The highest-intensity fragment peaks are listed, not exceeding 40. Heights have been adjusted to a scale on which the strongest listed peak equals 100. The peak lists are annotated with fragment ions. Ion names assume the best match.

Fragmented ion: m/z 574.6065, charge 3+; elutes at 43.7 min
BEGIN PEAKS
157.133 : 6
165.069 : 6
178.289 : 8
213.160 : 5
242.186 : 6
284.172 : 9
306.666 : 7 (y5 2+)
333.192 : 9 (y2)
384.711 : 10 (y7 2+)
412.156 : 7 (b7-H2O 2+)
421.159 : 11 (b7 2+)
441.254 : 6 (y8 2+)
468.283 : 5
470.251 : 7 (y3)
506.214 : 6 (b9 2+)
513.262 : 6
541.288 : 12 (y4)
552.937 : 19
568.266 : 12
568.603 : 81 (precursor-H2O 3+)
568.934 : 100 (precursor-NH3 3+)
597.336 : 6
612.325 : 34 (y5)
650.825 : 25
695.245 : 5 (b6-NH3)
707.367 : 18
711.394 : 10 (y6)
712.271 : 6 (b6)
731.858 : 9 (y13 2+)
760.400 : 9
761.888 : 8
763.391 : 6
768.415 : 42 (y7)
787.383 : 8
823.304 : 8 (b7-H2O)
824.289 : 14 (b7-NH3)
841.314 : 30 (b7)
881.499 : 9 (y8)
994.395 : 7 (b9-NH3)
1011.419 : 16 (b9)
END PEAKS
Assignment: QMHEDAELGVAAHWK (confident)
Modified residues: none | Molecular formula: C75H112N22O23S | Precursor error: -0.9 ppm | Matched intensity: 73% | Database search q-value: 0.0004 | Source protein: GTP pyrophosphokinase (relA, P0AG22) | Position in protein: 342-356 | Protein's organism: Escherichia coli | Measured neutral mass: 1720.798 Da | Residues whose order the peaks leave open: Q1-M2, H3-A6, W14-K15

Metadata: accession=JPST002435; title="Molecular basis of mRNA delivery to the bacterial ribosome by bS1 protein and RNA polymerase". The material is from Escherichia coli. Whole-cell cross-linking of E. coli, RpoB pull-down, digestion, peptide size-exclusion chromatography fractionation; LC-MS/MS on Orbitrap Fusion Lumos. Sample conditions: fraction: peptide SEC fraction 11. The protein sample was treated with trypsin for digestion. The experiment used Orbitrap Fusion Lumos as its mass spectrometer.